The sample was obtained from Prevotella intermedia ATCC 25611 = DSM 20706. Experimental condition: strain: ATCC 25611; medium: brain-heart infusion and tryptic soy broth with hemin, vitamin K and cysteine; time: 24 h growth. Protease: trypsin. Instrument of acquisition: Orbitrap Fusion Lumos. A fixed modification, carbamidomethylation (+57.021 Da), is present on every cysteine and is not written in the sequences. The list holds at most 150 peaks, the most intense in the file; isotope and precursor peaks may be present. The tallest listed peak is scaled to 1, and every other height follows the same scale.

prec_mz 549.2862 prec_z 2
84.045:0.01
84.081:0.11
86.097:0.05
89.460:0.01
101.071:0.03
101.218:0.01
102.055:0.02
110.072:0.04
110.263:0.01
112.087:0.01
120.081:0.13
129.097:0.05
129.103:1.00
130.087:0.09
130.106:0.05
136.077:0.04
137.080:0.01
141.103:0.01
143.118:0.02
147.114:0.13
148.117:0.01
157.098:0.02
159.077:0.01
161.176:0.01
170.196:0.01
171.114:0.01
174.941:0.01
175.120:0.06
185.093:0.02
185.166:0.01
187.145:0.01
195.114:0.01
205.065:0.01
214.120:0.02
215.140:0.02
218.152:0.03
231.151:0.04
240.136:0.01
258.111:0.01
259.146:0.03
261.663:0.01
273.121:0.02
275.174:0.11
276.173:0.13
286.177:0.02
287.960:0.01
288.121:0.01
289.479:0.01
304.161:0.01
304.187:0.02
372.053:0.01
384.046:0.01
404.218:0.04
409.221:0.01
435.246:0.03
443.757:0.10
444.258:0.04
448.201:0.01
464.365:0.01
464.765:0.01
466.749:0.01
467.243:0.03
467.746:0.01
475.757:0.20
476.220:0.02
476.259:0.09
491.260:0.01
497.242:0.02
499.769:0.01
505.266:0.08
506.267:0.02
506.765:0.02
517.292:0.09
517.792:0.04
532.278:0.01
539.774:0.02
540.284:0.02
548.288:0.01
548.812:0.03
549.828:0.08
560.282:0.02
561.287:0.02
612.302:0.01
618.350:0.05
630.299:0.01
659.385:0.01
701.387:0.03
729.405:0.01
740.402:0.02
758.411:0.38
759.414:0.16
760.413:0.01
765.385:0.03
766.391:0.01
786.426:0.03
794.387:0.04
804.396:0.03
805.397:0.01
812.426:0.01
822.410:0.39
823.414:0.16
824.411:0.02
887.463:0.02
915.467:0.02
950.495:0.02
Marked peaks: y1 (147.114); y2 (218.152); y3 (275.174); y4 (404.218); y5 (505.266); y6 (618.350); y7 (765.385); y8 (822.410); y9²⁺ (475.757); b2 (276.173); y1-H2O (129.103); y1-NH3 (130.087); y7-CH4SO (701.387); y8-CH4SO (758.411); y8-H2O (804.396); y9-CH4SO²⁺ (443.757); y9-H2O²⁺ (466.749); y9-NH3²⁺ (467.243); b2-NH3 (259.146); b7-CH4SO (759.414); prec-CH4SO²⁺ (517.292); prec-H2O²⁺ (540.284); EGA internal (258.111); TEG internal (288.121); imm E-H2O (84.045); imm K-NH3 (84.081); imm L/I (86.097); imm E (102.055); imm F (120.081); y1-H2O iso1 (130.106); y1 iso1 (148.117); y9-CH4SO²⁺ iso1 (444.258); y9-NH3²⁺ iso1 (467.746); y9²⁺ iso1 (476.259); y5 iso1 (506.267); prec-CH4SO²⁺ iso1 (517.792); b7-CH4SO iso1 (760.413); y7 iso1 (766.391); y8-H2O iso1 (805.397); y8 iso1 (823.414); y8 iso2 (824.411)
Top candidate: FKGM[Oxidation]ITEGAK (99%)
Elemental formula: C48H80N12O15S; Calculated mass: 1096.5587 Da; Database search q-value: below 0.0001; Order not fixed by the main ion series: none